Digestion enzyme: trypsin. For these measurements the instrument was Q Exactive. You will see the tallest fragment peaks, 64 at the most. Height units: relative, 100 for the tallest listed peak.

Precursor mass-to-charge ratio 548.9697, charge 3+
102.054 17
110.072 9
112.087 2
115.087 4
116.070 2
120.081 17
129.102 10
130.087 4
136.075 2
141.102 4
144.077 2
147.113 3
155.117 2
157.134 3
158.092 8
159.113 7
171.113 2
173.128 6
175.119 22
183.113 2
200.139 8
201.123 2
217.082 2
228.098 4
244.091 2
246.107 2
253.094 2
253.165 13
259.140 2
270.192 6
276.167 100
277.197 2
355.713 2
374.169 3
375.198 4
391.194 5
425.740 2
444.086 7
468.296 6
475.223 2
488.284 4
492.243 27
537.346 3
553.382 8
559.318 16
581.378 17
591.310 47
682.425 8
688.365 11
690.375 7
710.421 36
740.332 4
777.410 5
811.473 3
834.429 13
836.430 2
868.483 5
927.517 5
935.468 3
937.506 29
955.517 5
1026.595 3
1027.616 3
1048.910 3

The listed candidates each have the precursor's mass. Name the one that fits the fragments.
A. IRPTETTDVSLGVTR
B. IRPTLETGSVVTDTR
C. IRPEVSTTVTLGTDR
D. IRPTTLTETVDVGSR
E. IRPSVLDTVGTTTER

Answer: B, IRPTLETGSVVTDTR. Compare the matched b and y ions: 5 for A, 18 for B, 4 for C, 5 for D and 3 for E.

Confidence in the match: high
Marked peaks: 102.054 [Imm-E], 112.087 [Imm-R-NH3], 158.092 [y1-NH3], 173.128 [internal VT-CO], 175.119 [y1], 183.113 [internal VT-H2O], 201.123 [internal VT], 217.082 [internal TD], 228.098 [internal TGS-H2O], 246.107 [internal TGS], 253.165 [b2-NH3], 259.140 [y2-NH3], 270.192 [b2], 276.167 [y2], 355.713 [b6++], 374.169 [y3-NH3], 391.194 [y3], 425.740 [b8-H2O++], 468.296 [b4], 475.223 [y4-NH3], 492.243 [y4], 553.382 [a5], 581.378 [b5], 591.310 [y5], 682.425 [a6], 688.365 [y13++], 690.375 [y6], 710.421 [b6], 777.410 [y7], 811.473 [b7], 834.429 [y8], 868.483 [b8], 935.468 [y9], 937.506 [b9-H2O], 955.517 [b9]